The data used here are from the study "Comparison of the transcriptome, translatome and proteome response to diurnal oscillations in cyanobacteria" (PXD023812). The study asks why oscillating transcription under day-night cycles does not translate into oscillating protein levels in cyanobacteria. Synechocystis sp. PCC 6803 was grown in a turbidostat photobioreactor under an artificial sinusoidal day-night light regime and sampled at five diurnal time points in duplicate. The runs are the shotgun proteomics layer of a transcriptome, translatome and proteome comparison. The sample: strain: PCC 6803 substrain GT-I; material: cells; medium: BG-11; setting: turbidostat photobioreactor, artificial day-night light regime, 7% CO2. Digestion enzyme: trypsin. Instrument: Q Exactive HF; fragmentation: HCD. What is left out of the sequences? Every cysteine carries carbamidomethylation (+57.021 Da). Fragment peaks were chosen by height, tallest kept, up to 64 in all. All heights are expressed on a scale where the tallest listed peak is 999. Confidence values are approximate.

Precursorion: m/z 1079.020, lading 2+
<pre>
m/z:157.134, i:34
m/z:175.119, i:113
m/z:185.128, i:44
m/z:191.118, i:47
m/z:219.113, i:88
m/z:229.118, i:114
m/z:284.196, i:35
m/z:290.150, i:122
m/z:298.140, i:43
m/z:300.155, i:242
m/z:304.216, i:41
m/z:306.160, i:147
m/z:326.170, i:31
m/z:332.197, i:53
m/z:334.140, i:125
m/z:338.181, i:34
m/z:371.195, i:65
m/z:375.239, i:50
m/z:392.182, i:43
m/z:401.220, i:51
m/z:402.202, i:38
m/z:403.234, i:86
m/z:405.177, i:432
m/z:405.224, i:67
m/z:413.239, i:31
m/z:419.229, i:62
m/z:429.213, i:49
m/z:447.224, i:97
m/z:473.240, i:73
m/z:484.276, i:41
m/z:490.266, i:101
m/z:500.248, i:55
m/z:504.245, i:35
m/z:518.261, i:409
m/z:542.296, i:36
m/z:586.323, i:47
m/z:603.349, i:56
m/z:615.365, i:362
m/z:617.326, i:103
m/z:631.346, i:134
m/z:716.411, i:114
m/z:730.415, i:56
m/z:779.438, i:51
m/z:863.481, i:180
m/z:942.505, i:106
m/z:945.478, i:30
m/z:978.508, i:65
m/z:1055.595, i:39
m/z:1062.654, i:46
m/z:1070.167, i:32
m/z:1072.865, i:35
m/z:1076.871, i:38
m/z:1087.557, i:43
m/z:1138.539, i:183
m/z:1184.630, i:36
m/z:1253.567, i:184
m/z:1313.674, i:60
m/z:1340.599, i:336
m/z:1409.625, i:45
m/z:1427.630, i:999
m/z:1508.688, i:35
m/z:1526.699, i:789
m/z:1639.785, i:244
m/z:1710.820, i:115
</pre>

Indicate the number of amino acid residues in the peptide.
A total of 19 residues.

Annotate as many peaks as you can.
175.119 is y1 +R, 306.160 is y2 +M, 405.224 is y3 +V, 615.365 is y5 +PL, 716.411 is y6 +T, 863.481 is y7 +F, 978.508 is y8 +D, 1138.539 is y9 +C, 1253.567 is y10 +D, 1340.599 is y11 +S, 1427.630 is y12 +S, 1526.699 is y13 +V, 1639.785 is y14 +I, 1710.820 is y15 +A, 229.118 is b2 +LD, 300.155 is b3 +A, 447.224 is b4 +F, 518.261 is b5 +A, 631.346 is b6 +I, 730.415 is b7 +V, 1409.625 is y12-H2O, 1508.688 is y13-H2O, 429.213 is b4-H2O, 500.248 is b5-H2O, 419.229 is a4, 490.266 is a5, 603.349 is a6, 157.134 is internal AI-CO, 185.128 is internal AI, 191.118 is internal AF-CO, 219.113 is internal AF, 284.196 is internal AIV, 290.150 is internal AFA, 332.197 is internal FAI, 334.140 is internal DAF, 403.234 is internal AFAI, 405.177 is internal DAFA

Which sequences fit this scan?
LDAFAIVSSDCDFTPLVMR, probability 99%